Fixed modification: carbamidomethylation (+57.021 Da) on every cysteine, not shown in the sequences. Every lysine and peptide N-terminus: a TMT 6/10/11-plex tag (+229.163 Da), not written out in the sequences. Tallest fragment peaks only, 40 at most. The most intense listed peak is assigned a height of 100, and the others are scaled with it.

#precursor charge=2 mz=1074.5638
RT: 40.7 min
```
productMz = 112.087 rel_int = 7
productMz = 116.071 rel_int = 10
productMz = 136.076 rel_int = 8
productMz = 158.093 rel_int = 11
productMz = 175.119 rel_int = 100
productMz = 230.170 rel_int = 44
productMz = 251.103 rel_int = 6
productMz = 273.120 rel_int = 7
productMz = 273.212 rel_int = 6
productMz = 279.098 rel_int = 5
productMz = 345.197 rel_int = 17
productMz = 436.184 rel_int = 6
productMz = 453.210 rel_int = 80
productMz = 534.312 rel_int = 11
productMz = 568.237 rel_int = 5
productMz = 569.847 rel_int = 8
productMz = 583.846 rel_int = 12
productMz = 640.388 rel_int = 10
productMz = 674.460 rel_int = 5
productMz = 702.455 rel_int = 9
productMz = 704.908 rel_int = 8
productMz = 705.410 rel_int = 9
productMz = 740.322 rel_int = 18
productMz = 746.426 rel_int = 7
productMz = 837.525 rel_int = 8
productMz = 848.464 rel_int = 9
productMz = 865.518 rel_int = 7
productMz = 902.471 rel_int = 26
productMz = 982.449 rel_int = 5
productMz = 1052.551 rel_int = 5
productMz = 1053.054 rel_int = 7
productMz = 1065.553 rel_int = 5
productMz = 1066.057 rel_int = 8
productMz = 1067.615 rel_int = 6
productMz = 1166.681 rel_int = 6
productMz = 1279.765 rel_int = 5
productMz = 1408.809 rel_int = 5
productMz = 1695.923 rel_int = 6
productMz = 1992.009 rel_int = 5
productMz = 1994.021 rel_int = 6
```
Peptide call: DKYTTVLETADYDR
Confidence: firm
Modifications: only the fixed ones | Elemental formula: C89[13C]8H152N20[15N]2O32 | Error: -1.0 ppm | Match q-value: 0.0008 | Species: Mus musculus | Neutral mass: 2147.113 Da | Order taken from the database: T9-A10, Y12-D13
Peak annotations: 112.087 -> imm. R-NH3, 136.076 -> imm. Y, 158.093 -> y1-NH3, 175.119 -> y1, 230.170 -> tag ion, 251.103 -> internal-DY-CO, 273.120 -> y2-NH3, 279.098 -> internal-DY, 345.197 -> b1, 436.184 -> y3-NH3, 453.210 -> y3, 568.237 -> y4, 640.388 -> b7++, 674.460 -> a2, 702.455 -> b2, 704.908 -> b8++, 705.410 -> b8++ iso1, 740.322 -> y6, 746.426 -> b9-H2O++, 837.525 -> a3, 848.464 -> b11++, 865.518 -> b3, 902.471 -> y13++, 982.449 -> y8, 1065.553 -> p-H2O++, 1066.057 -> p-NH3++, 1067.615 -> b5, 1166.681 -> b6, 1279.765 -> b7, 1408.809 -> b8, 1695.923 -> b11

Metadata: Sample from Mus musculus. Experimental condition: strain: C57BL/6 background; material: tibialis anterior muscle; health: mixed: healthy and Duchenne muscular dystrophy models; time: 80 weeks of age; multiplexed genotypes: wild type, mdx, mdx52 (3 mice each); fraction: IEF fraction 30. Proteins were cut into peptides with trypsin. Spectra were acquired by HCD fragmentation; the instrument was Q Exactive.